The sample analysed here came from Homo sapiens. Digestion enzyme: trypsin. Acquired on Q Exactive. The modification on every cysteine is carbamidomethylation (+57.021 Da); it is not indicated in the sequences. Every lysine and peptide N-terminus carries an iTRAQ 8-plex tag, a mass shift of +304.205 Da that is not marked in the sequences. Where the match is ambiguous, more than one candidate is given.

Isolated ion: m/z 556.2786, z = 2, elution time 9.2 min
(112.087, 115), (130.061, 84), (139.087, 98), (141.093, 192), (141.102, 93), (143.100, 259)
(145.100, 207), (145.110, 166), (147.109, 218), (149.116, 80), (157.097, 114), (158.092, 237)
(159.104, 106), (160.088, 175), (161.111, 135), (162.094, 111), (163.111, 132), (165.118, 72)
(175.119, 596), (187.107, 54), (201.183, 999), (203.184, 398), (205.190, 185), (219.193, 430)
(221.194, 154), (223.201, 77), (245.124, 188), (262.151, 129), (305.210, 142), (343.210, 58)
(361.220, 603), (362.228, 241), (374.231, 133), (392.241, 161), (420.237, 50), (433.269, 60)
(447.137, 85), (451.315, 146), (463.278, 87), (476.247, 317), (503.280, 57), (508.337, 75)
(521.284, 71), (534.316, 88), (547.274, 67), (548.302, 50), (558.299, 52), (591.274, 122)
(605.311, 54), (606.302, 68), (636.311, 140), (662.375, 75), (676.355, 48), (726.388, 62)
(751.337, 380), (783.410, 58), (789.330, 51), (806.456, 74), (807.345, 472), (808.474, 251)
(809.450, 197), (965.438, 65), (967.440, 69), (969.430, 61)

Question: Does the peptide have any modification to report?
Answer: Yes, it has deamidation on Q2.

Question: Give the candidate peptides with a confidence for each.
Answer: SQ(deam)DDVSR, 99%

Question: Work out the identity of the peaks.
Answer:
imm. R-NH3	112.087
y1-NH3	158.092
y1	175.119
y2-NH3	245.124
y2	262.151
tag ion	305.210
y3-H2O	343.210
y3	361.220
b1	392.241
y4	476.247
b2-H2O	503.280
b2	521.284
precursor-H2O²⁺	547.274
y5	591.274
b3	636.311
b4	751.337